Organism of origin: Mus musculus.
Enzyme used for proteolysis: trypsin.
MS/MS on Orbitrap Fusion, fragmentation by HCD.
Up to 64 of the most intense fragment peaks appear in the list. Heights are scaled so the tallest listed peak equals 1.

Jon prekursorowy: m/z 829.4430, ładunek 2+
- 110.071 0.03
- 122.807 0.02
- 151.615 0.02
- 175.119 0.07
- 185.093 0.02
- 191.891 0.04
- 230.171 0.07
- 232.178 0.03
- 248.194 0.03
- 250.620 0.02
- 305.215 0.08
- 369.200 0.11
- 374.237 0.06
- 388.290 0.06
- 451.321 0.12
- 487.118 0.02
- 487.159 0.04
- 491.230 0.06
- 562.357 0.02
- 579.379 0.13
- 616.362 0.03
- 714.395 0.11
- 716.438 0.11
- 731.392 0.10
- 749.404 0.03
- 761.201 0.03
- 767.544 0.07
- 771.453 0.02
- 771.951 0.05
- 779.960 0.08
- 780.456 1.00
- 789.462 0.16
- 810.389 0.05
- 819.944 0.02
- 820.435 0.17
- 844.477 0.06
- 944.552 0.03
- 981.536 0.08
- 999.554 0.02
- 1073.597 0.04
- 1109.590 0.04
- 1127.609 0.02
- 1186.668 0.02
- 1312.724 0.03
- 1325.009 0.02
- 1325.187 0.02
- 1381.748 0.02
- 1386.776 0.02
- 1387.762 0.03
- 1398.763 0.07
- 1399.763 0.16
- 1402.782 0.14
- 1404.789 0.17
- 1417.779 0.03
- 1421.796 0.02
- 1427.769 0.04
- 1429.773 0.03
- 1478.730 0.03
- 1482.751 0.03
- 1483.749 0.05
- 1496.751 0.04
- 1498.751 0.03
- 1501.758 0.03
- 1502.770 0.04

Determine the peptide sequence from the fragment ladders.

Precursor: m/z 829.4430; charge: 2+; neutral mass: 1656.871 Da.

For the y series, read from the C-terminus and start from water plus a proton (19.018):
y1 451.321: +432.303 = K(+304.21)
y2 579.379: +128.058 = Q
y3 716.438: +137.059 = H
y5 944.552: +228.114 = possibly D + L/I, or E + V (order not shown)
y6 1073.597: +129.045 = E
y7 1186.668: +113.071 = L/I
Remaining mass between the last y ion and MH+: 471.21 = S(+79.97) with the terminal +304.21

Reading, N- to C-terminus: (+304.21)-S(+79.97)LE(228.114 Da)HQK(+304.21) (unresolved stretches are given as masses). L is written for L/I.

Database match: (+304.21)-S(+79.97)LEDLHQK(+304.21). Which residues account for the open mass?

The gap of 228.114 is DL, calculated 228.111.
Total: 1656.873 Da calculated, 1656.871 Da from the precursor.

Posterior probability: 99%
Peak labels:
110.071 → immonium H
305.215 → cleaved tag
451.321 → y1
562.357 → y2-NH3
579.379 → y2
616.362 → b3-H3PO4
716.438 → y3
731.392 → b4-H3PO4
780.456 → parent-H3PO4(2+)
820.435 → parent-H2O(2+)
844.477 → b5-H3PO4
944.552 → y5
981.536 → b6-H3PO4
1073.597 → y6
1109.590 → b7-H3PO4
1186.668 → y7